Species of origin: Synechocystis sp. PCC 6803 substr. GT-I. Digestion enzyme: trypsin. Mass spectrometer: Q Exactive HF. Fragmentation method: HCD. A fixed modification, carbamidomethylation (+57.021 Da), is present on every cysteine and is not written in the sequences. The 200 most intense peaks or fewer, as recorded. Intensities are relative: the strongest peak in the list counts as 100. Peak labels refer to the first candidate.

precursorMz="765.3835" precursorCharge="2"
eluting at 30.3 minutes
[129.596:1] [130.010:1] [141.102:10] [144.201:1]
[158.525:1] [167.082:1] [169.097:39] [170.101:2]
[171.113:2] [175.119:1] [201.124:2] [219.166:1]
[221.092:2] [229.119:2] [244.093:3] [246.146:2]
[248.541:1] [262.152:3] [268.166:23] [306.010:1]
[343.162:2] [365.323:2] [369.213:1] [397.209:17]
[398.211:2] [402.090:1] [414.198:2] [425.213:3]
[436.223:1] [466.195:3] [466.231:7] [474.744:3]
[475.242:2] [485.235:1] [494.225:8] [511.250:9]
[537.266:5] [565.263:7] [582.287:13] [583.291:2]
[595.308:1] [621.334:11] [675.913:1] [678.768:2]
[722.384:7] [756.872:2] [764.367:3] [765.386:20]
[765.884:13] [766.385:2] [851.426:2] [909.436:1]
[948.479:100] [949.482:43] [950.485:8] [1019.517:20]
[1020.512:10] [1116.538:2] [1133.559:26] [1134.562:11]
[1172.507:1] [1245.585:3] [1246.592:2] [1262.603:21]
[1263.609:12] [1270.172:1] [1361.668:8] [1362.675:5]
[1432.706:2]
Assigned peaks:
175.119,y1 +R
262.152,y2 +S
425.213,y3 +Y
621.334,y5 +PV
722.384,y6 +T
851.426,y7 +E
948.479,y8 +P
474.744,y8 2+
1019.517,y9 +A
1133.559,y10 +N
1262.603,y11 +E
1361.668,y12 +V
1432.706,y13 +A
169.097,b2 +PA
268.166,b3 +V
397.209,b4 +E
511.250,b5 +N
582.287,b6 +A
909.436,b9 +PET
466.231,y8-NH3 2+
1116.538,y10-NH3
1245.585,y11-NH3
494.225,b5-NH3
565.263,b6-NH3
141.102,a2
369.213,a4
756.872,parent-NH3 2+
765.386,parent 2+
171.113,internal-AV
201.124,internal-VE-CO
229.119,internal-VE
244.093,internal-EN
343.162,internal-VEN
414.198,internal-AVEN
170.101,b2 iso1
398.211,b4 iso1
475.242,y8 2+ iso1
583.291,b6 iso1
765.884,parent 2+ iso1
766.385,parent 2+ iso2
949.482,y8 iso1
950.485,y8 iso2
1020.512,y9 iso1
1134.562,y10 iso1
1246.592,y11-NH3 iso1
1263.609,y11 iso1
1362.675,y12 iso1
ID: PAVENAPETPVYSR
Confidence: 0.99
Modified residues: none | Share of listed intensity explained: 93% | Bond coverage: 12 of 13 | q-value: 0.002 | Protein's organism: Synechocystis sp. | Measured neutral mass: 1528.752 Da | Stretches of unproven order: P10-V11